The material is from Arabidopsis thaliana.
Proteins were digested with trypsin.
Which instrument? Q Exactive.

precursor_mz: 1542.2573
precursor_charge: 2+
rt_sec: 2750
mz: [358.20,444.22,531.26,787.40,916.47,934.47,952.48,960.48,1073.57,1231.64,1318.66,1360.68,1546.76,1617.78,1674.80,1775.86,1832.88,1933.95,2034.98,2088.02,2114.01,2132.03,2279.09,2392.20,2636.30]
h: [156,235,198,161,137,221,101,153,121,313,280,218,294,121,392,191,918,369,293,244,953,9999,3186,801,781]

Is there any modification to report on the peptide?
Negative.

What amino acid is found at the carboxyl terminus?
Arginine [R].

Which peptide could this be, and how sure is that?
TTSGTPFLFPTTGTGAWESALTNTLSPGDR [very strong, 99%]

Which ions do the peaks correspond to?
y21	2132.03
y22	2279.09
y21-H2O	2114.01
y18	1832.88
y23	2392.20
y25	2636.30
y16	1674.80
y19	1933.95
y12	1231.64
y14	1546.76
y20	2034.98
y25²⁺	1318.66
y4	444.22
b9-H2O	934.47
y13	1360.68
y5	531.26
y17	1775.86
b8-H2O	787.40
y9	960.48
y10	1073.57
y15	1617.78
b9	952.48

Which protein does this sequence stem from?
Serine--glyoxylate aminotransferase (AGT1, Q56YA5), residues 57 to 86 (not unique: other genes encoding it, 1).

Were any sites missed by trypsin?
None were missed.

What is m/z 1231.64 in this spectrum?
The signal at m/z 1231.64 is annotated y12: the last 12 residues (SALTNTLSPGDR), charge 1+.

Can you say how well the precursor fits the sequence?
Expected m/z 1542.2515; deviation +3.8 ppm.